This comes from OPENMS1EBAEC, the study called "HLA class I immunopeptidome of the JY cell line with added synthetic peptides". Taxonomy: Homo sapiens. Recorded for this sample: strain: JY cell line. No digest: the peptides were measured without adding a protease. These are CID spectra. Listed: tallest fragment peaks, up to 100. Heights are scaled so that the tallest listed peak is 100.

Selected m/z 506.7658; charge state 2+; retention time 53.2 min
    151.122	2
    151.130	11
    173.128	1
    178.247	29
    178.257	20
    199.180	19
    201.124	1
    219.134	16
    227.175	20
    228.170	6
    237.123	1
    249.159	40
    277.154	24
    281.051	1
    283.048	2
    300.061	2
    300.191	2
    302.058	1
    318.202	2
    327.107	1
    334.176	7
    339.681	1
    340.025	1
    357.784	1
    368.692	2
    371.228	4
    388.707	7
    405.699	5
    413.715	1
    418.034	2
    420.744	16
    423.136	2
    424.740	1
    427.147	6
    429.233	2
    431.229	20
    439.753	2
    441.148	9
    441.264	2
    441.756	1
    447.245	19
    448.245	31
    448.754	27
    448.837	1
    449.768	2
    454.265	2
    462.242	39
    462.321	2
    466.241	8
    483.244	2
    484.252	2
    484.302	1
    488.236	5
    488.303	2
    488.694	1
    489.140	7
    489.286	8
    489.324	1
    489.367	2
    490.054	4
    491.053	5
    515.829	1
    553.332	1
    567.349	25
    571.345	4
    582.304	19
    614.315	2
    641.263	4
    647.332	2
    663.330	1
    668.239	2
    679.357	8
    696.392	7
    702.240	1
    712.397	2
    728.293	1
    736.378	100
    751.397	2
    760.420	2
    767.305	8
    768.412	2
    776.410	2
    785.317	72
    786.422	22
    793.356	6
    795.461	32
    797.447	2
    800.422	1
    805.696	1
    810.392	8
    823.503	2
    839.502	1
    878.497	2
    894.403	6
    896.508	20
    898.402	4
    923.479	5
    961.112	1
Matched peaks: y7 736.38; a2 249.16; b8^2 462.24; b2 277.15; y4 431.23; b5 582.30; b6 679.36; y3 334.18; b7^2 388.71; b8 923.48; y7^2 368.69; PHAPPF internal 647.33; b7 776.41; y2 237.12
Suggested sequence: YLPHAPPFA, very strong, 99%
Mods: none
Formula: C51H69N11O11
Mass error: -0.7 ppm
Bond coverage: 5 of 8
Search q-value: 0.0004
Residues whose order the peaks leave open: Y1-L2, P3-A5
Looks chimeric with: KVPEIEVTV, 2+, precursor 507.30. Ions: y2 219.13; b2 228.17; y3 318.20; y4 447.25; b4 454.27; b5 567.35; b6 696.39; y7 786.42; b7 795.46; b8 896.51